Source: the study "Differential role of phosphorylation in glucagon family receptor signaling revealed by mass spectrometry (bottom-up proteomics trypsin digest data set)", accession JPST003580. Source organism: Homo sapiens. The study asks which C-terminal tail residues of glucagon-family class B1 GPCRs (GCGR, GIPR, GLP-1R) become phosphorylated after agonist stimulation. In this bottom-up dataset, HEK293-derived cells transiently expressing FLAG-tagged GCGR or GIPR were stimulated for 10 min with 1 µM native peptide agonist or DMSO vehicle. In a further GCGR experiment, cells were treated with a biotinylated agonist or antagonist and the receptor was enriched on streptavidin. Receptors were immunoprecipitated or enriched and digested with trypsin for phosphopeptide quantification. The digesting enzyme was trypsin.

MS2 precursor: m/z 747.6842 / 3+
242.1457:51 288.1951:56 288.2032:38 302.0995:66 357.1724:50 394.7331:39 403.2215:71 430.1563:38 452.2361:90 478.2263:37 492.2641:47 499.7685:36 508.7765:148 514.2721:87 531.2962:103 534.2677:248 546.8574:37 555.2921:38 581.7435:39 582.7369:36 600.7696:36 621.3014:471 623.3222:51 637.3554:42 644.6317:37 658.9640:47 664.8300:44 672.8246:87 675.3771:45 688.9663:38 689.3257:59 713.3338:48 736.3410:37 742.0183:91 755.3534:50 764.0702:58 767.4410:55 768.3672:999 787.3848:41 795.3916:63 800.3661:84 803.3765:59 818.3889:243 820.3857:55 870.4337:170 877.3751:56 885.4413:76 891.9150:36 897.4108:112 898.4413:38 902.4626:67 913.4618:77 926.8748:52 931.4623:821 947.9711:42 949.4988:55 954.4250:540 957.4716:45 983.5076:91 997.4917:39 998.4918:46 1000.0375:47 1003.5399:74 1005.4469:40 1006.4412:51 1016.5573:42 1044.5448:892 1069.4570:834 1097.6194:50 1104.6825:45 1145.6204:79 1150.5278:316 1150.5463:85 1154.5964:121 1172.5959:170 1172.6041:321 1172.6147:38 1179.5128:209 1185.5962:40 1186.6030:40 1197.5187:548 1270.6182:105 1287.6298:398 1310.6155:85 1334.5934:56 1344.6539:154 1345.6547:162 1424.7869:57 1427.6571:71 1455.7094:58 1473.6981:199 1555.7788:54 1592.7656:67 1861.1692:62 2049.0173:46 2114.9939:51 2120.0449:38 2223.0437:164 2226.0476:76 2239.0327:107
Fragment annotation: 288.2032 (y2), 302.0995 (internal DGE), 357.1724 (b6-H2O 2+), 430.1563 (internal QDGE), 514.2721 (b9-NH3 2+), 534.2677 (y4), 621.3014 (y5), 672.8246 (b12 2+), 713.3338 (b6-H2O), 742.0183 (parent-NH3 3+), 768.3672 (y6), 800.3661 (b7-H2O), 818.3889 (b7), 897.4108 (y7), 913.4618 (b8-H2O), 931.4623 (b8), 947.9711 (y16 2+), 954.4250 (y8), 997.4917 (y17 2+), 1016.5573 (a9), 1044.5448 (b9), 1069.4570 (y9), 1154.5964 (b10-H2O), 1172.6041 (b10), 1179.5128 (y10-H2O), 1197.5187 (y10), 1270.6182 (b11-NH3), 1287.6298 (b11), 1310.6155 (y11), 1344.6539 (b12), 1345.6547 (b12 isotope), 1473.6981 (b13)
Best match: C[Carbamidomethyl]SVIRDSLLQDGEFSMDLR [0.99]
Mods: carbamidomethylation on C1
Theoretical neutral mass: 2240.0566 Da
Mass error: -11.5 ppm
Matched intensity: 65%
Backbone bonds with an ion: 12 of 18
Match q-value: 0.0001
From protein: Profilin-1 (PFN1, P07737)
Location: 71-89
Protein's organism: Homo sapiens
Measured neutral mass: 2240.031 Da